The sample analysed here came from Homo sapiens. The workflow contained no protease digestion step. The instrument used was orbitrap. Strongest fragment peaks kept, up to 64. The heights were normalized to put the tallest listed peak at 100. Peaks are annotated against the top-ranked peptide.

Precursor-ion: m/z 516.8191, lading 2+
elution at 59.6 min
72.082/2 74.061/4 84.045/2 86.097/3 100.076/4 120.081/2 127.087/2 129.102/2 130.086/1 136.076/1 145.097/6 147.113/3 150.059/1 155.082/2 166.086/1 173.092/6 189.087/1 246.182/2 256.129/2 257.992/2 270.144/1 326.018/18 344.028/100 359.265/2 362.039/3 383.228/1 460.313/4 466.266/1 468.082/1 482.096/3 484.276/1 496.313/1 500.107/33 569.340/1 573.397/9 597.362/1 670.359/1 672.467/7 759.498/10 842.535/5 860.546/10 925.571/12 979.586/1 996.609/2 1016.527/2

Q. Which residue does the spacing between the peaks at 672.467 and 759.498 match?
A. A residue mass of 87.032, that of serine (S), matches the observed gap of 87.031.

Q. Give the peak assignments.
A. 147.11: y1+ +K, 246.18: y2+ +V, 359.27: y3+ +I, 460.31: y4+ +T, 573.40: y5+ +I, 672.47: y6+ +V, 759.50: y7+ +S, 860.55: y8+ +T, 173.09: b2+ +AT, 129.10: y1-H2O+, 130.09: y1-NH3+, 842.54: y8-H2O+, 155.08: b2-H2O+, 256.13: b3-H2O+, 145.10: a2+, 72.08: imm. V, 74.06: imm. T, 86.10: imm. L/I

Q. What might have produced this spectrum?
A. {"ATTSVITIVK": 0.99}